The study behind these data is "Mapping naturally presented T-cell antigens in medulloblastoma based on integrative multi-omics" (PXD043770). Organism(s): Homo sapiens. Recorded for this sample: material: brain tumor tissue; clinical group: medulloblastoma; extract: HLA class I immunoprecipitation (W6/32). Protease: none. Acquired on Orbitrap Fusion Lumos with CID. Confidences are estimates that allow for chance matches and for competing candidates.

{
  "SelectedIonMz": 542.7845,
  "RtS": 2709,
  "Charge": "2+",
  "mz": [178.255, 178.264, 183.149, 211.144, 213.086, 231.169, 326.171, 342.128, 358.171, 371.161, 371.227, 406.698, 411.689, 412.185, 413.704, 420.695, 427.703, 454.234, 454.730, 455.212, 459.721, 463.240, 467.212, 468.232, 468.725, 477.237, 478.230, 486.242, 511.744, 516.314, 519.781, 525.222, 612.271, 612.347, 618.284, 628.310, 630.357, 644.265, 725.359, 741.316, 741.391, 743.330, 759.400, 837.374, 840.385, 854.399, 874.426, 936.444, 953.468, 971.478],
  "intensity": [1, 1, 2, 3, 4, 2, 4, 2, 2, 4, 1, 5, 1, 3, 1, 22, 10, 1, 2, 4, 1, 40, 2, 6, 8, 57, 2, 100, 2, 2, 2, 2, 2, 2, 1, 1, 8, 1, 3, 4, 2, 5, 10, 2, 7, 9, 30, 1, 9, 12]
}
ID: LPDENREVL [99%]
Mods: none
Calculated mass: 1083.5560 Da
Share of listed intensity explained: 73%
Bond coverage: 8 of 8
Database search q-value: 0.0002
Ions assigned:
m/z 231.169: y2
m/z 516.314: y4
m/z 630.357: y5
m/z 759.400: y6
m/z 874.426: y7
m/z 971.478: y8
m/z 486.242: y8(2+)
m/z 211.144: b2
m/z 326.171: b3
m/z 455.212: b4
m/z 725.359: b6
m/z 854.399: b7
m/z 427.703: b7(2+)
m/z 953.468: b8
m/z 477.237: b8(2+)
m/z 612.347: y5-H2O
m/z 741.391: y6-H2O
m/z 837.374: b7-NH3
m/z 936.444: b8-NH3
m/z 468.232: b8-H2O(2+)
m/z 468.725: b8-NH3(2+)
m/z 183.149: a2
m/z 213.086: int. PD
m/z 342.128: int. PDE
m/z 612.271: int. PDENR
m/z 741.316: int. PDENRE